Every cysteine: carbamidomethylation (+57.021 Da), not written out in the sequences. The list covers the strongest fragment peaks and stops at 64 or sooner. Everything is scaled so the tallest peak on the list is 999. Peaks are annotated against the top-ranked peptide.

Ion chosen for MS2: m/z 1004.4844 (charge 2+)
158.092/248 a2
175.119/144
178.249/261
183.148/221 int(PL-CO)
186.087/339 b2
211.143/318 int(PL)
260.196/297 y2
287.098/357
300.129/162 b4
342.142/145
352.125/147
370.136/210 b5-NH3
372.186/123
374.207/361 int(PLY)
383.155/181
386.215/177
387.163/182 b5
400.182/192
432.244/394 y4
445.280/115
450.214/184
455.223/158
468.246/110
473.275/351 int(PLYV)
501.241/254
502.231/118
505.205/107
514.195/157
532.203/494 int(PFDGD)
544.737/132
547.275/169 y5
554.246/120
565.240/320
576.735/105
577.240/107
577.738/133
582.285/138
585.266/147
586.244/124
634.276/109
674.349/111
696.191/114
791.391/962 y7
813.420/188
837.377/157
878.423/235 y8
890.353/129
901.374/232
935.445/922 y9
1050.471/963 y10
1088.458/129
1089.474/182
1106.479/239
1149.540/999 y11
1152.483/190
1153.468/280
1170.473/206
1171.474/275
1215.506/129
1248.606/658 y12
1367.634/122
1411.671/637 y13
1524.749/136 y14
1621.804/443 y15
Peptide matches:
#1 NAGGSPLYVVDGSPFDGDIK [99%]
Elemental formula: C89H134N22O31 | Calculated monoisotopic mass: 2006.9585 Da | Precursor error: -2.1 ppm | Intensity explained: 58% | Bond coverage: 14 of 19 | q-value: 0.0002 | Precursor neutral mass: 2006.954 Da | Stretches of unproven order: N1-A2, P14-F15, G17-D18, I19-K20

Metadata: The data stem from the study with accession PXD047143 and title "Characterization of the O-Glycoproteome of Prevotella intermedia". The sample was obtained from Prevotella intermedia ATCC 25611 = DSM 20706. Sample details: strain: ATCC 25611. Protease used: trypsin. Measurements were performed with Orbitrap Fusion Lumos as the instrument.